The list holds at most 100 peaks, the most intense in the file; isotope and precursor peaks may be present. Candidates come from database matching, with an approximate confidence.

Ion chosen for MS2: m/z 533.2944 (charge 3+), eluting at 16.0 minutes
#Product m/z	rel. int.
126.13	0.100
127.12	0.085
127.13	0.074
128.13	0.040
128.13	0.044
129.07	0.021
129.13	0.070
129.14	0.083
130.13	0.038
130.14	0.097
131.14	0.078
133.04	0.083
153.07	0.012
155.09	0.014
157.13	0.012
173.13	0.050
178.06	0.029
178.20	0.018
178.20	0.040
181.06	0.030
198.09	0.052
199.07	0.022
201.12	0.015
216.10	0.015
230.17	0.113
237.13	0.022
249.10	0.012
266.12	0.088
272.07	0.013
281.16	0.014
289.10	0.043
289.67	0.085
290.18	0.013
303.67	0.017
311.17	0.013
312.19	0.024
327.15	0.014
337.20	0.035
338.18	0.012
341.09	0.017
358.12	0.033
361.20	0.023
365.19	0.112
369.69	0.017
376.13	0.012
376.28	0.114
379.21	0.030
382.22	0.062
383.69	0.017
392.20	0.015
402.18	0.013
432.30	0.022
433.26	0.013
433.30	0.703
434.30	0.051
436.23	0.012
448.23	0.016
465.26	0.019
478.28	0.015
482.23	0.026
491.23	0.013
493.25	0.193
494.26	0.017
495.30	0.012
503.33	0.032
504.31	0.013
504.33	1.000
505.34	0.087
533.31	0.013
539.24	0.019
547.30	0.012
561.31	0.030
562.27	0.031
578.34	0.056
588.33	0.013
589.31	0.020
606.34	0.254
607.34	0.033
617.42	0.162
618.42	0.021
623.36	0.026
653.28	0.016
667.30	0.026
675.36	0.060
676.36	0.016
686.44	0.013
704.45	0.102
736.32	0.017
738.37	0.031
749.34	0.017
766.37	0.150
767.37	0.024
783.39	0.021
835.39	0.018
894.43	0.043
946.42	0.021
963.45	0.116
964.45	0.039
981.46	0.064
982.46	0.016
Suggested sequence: GAVHQLC(+57.02)QSLAGK(+229.16)
P(correct): 0.98
Monoisotopic mass: 1596.8609 Da; Mass error: +0.3 ppm; Intensity explained: 84%; Backbone bonds with an ion: 9 of 12; Source protein: Dihydropteridine reductase (Qdpr, Q8BVI4); Location: 152-164; Species: Mus musculus; Stretches of unproven order: G1-H4
Marked peaks: 376.28 = y1, 433.30 = y2, 504.33 = y3, 617.42 = y4, 704.45 = y5, 365.19 = b4, 493.25 = b5, 606.34 = b6, 303.67 = b6++, 766.37 = b7, 383.69 = b7++, 894.43 = b8, 981.46 = b9, 491.23 = b9++, 686.44 = y5-H2O, 588.33 = b6-H2O, 589.31 = b6-NH3, 749.34 = b7-NH3, 963.45 = b9-H2O, 482.23 = b9-H2O++, 337.20 = a4, 465.26 = a5, 578.34 = a6, 738.37 = a7, 129.07 = int(AG), 173.13 = int(SL-CO), 198.09 = int(QS-H2O), 201.12 = int(SL), 216.10 = int(QS), 237.13 = int(VH), 266.12 = int(HQ), 289.10 = int(C(+57.02)Q), 358.12 = int(C(+57.02)QS-H2O), 376.13 = int(C(+57.02)QS), 379.21 = int(HQL), 402.18 = int(QLC(+57.02)), 436.23 = int(AVHQ), 478.28 = int(VHQL), 539.24 = int(HQLC(+57.02)), 133.04 = C(cam) immonium, 230.17 = tag ion, 126.13 = reporter, 127.12 = reporter, 127.13 = reporter, 128.13 = reporter, 128.13 = reporter, 129.13 = reporter, 129.14 = reporter, 130.13 = reporter, 130.14 = reporter, 131.14 = reporter, 434.30 = y2 M+1, 494.26 = b5 M+1, 505.34 = y3 M+1, 607.34 = b6 M+1, 618.42 = y4 M+1, 767.37 = b7 M+1, 964.45 = b9-H2O M+1, 982.46 = b9 M+1

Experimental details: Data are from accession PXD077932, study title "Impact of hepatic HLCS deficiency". Biological source: Mus musculus. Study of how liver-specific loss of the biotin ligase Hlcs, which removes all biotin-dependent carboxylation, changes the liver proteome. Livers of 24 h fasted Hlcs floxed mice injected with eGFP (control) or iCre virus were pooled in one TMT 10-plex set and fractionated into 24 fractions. The sample: run type: fraction series; material: liver; genotype: Hlcs floxed; time: 24 h fasted; tmt mix: eGFP-injected control and iCre-injected Hlcs liver knockout; fraction: 1. Proteins were cut into peptides with trypsin. The instrument was Orbitrap Fusion Lumos, and the fragmentation method was HCD.